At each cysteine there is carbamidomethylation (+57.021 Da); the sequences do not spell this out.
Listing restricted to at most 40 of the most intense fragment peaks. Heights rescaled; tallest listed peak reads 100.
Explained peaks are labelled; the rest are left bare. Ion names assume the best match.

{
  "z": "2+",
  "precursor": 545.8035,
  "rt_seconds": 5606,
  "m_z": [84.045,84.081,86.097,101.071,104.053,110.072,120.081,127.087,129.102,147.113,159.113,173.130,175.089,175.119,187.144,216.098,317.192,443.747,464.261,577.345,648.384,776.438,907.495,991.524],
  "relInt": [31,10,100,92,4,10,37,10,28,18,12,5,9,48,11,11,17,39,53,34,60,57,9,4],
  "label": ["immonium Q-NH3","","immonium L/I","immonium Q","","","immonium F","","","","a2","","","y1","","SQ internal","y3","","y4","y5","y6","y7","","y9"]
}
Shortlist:
1) VSQQAIFAAR, confident, 99%
Elemental formula: C48H79N15O14
Matched intensity: 78%
Backbone bonds with an ion: 7 of 9
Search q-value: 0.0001
Protein match: ATPase (PP_2032, Q88LA3)
Residues: 201-210
Taxon: Pseudomonas putida
Observed mass: 1089.592 Da
Order not shown by the fragments: S2-Q3

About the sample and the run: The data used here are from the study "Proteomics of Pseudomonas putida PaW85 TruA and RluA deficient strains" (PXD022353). In terms of species, the sample is from Pseudomonas putida KT2440. Sample details: strain: PaW85 (KT2440 isogenic); material: whole cells; genotype: truA deletion; medium: M9 glucose + casamino acids; time: mid-log phase. The protease used was trypsin. Measured on LTQ Orbitrap XL.